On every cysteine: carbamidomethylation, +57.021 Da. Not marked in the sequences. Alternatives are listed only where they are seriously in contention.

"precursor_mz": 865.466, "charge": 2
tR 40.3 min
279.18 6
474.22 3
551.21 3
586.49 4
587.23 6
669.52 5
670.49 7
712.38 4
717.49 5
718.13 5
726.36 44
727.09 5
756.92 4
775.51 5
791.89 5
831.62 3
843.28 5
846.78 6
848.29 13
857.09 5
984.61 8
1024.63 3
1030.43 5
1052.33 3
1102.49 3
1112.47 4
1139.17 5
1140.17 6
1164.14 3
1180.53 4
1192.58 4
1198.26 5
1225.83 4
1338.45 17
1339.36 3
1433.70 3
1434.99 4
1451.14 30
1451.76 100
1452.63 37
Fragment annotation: nothing assigned
First choice: unidentified
Measured neutral mass: 1728.917 Da

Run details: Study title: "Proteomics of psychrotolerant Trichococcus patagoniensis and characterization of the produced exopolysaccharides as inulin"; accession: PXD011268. The sample derives from Trichococcus patagoniensis. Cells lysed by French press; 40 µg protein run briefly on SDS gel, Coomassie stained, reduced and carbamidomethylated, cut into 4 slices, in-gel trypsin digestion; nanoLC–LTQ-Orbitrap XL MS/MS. Recorded for this sample: strain: DSM 18806T; material: cells; treatment: growth at 0 °C; extract: French press lysate, in-gel tryptic digest; fraction: gel slice b. For digestion, trypsin was used. Note that fragmentation was by CID. Low-resolution MS/MS; allow 0.5 m/z on fragment masses.